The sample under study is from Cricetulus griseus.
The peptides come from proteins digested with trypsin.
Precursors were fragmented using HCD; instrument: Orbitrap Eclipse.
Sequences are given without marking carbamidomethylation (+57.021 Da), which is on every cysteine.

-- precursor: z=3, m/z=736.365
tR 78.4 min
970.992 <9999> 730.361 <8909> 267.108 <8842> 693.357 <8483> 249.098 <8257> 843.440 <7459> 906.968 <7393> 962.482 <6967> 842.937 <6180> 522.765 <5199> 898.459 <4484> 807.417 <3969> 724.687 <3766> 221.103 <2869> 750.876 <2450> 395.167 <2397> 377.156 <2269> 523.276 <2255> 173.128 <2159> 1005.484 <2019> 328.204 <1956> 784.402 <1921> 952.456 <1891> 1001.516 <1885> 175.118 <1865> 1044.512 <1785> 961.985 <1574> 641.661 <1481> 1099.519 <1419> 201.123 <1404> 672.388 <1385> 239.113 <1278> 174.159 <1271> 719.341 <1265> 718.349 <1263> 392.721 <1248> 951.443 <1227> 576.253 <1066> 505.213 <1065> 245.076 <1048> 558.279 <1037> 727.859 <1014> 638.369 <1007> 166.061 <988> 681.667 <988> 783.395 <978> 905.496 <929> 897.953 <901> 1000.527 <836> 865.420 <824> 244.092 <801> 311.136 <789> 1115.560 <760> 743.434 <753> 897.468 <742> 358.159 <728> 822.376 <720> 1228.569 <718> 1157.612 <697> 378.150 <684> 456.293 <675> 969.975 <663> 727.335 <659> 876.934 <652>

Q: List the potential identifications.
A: EHQQALDILDMEEPINRR 99%

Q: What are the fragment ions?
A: 175.118: y1; 328.204: y5(2+); 392.721: y6(2+); 1044.512: y8; 522.765: y8(2+); 693.357: y11(2+); 750.876: y12(2+); 807.417: y13(2+); 842.937: y14(2+); 906.968: y15(2+); 970.992: y16(2+); 267.108: b2; 395.167: b3; 822.376: b7; 638.369: y5-17; 897.953: y15-18(2+); 898.459: y15-17(2+); 961.985: y16-18(2+); 962.482: y16-17(2+); 249.098: b2-18; 377.156: b3-18; 505.213: b4-18; 576.253: b5-18; 239.113: a2; 730.361: precursor-18(3+); 843.440: y14(2+) iso1

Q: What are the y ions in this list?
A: y1, y5, y6, y8, y11, y12, y13, y14, y15 and y16.

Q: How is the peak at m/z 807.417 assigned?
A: m/z 807.417 is identified as y13(2+), representing the last 13 residues (LDILDMEEPINRR), charge 2+.

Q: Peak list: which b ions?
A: b2, b3 and b7.

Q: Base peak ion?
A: Ion: y16(2+). m/z: 970.992. Corresponds to the last 16 residues (QQALDILDMEEPINRR), charge 2+.